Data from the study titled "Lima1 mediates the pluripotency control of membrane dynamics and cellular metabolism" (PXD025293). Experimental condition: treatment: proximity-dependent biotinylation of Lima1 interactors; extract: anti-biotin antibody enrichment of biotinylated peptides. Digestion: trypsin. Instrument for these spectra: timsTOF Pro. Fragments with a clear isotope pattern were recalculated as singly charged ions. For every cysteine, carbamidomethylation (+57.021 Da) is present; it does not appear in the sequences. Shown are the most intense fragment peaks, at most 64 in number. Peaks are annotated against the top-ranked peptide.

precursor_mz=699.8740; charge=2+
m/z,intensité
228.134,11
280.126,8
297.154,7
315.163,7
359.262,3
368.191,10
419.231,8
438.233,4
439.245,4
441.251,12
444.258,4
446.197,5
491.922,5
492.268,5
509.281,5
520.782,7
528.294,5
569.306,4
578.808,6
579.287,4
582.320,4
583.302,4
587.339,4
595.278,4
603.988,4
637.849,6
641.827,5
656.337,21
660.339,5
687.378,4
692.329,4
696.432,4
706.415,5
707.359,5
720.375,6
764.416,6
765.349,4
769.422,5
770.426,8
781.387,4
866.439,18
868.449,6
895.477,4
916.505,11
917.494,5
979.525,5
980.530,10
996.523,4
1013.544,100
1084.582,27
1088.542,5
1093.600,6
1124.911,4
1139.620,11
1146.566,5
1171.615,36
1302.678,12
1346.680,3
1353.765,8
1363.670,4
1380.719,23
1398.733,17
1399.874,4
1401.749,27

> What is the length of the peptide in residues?
A total of 12 residues.

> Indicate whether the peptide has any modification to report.
No, none to report.

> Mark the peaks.
m/z 441.251: y3 +FFK
m/z 569.306: y4 +Q
m/z 656.337: y5 +S
m/z 769.422: y6 +I
m/z 1013.544: y8 +PF
m/z 1084.582: y9 +A
m/z 1171.615: y10 +S
m/z 228.134: b2 +NL
m/z 315.163: b3 +S
m/z 996.523: y8-NH3
m/z 297.154: b3-H2O
m/z 368.191: b4-H2O
m/z 1088.542: b10-NH3
m/z 1398.733: precursor
m/z 720.375: internal PFISQF

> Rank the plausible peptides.
NLSAPFISQFFK
Confidence in the match: 0.99

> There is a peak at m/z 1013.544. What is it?
Identity of m/z 1013.544: y8 - the last 8 residues (PFISQFFK), charge 1+.